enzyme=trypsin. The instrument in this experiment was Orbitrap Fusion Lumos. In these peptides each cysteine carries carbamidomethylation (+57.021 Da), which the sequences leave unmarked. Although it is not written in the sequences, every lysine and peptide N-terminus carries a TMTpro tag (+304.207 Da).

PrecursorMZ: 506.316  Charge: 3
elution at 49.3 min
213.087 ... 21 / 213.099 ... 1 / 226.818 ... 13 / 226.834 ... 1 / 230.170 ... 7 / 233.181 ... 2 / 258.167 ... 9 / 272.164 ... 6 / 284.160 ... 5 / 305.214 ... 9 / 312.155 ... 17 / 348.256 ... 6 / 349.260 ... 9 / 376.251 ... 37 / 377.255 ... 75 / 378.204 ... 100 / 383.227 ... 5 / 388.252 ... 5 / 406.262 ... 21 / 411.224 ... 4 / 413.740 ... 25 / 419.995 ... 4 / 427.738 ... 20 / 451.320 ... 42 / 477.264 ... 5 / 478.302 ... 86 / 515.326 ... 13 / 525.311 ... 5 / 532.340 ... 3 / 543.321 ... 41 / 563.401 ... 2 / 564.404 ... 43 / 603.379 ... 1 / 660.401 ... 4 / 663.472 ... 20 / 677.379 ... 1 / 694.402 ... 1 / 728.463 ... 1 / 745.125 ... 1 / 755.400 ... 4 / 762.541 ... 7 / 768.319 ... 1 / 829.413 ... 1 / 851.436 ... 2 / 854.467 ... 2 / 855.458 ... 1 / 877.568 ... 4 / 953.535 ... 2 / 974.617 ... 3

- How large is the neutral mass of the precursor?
  1515.926 Da, which is the difference m/z − 1.00728 multiplied by 3.

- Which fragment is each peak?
  y1 451.32, y2 564.40, y3 663.47, y4 762.54, y5 877.57, y6 974.62, b1 406.26, b2 543.32, b2 2+ 272.16, b4 755.40, b4 2+ 378.20, b5 854.47, b5 2+ 427.74, b6 953.54, b2-H2O 525.31, a2 515.33, int(PD) 213.09, int(PDV) 312.16, int(PDVV) 411.22, tag ion 305.21

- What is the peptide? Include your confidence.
  * THPDVVIK [0.99]

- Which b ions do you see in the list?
  b1, b2, b4, b5 and b6.

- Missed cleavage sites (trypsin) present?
  Missed cleavages: none.

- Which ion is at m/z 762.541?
  m/z 762.541 is identified as y4, representing the last 4 residues (VVIK), charge 1+.

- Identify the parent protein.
  Putative DNA alkylation repair enzyme (Bd1342, Q6MNB7), residues 216 to 223.